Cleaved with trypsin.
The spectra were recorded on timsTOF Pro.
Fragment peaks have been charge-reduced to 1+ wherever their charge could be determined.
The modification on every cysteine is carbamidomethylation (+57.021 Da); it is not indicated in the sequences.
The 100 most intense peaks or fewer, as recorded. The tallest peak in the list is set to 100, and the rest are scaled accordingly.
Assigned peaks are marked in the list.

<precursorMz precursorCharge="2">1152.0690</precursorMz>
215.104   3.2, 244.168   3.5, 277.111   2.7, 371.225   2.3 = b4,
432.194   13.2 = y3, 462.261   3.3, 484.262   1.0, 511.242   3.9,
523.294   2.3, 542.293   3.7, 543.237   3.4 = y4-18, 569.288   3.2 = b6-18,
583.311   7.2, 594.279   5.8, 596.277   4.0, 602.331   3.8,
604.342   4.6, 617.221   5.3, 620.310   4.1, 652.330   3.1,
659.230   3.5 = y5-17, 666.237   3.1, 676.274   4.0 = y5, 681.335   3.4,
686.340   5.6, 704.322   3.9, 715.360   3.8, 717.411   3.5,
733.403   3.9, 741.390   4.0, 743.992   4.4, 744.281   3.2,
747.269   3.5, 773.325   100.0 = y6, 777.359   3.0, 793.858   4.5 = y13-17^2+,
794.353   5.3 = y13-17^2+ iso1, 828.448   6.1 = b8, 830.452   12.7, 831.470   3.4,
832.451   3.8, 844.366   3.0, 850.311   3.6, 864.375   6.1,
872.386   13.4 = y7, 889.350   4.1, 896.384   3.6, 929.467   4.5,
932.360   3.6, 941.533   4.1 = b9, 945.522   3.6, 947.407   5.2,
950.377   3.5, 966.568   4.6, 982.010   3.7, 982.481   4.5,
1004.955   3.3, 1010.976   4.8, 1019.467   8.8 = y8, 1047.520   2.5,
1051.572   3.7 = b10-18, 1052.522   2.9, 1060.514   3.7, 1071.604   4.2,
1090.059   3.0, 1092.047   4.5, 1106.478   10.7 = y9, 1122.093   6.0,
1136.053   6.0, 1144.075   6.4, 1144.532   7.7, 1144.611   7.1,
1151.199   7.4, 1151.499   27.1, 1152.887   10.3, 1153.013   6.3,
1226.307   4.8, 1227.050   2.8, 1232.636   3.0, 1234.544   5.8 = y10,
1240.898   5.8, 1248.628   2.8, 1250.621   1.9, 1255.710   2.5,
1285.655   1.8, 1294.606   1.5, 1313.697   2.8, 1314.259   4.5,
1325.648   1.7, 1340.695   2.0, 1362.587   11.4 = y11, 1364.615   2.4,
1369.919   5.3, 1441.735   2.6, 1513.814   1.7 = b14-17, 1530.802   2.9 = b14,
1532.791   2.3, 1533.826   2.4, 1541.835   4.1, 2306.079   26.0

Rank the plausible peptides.
* LAVSSELQIQQSFVPDECPR (99%)

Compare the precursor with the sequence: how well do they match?
Compared with the calculated m/z (1152.0704), the error amounts to -1.3 ppm.

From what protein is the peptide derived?
Peptidyl-prolyl cis-trans isomerase FKBP9 (Fkbp9, Q9Z247), residues 30 to 49.

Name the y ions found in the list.
y3, y5, y6, y7, y8, y9, y10 and y11.

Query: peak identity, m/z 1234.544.
The ion y10 accounts for m/z 1234.544: the last 10 residues (QSFVPDECPR), charge 1+.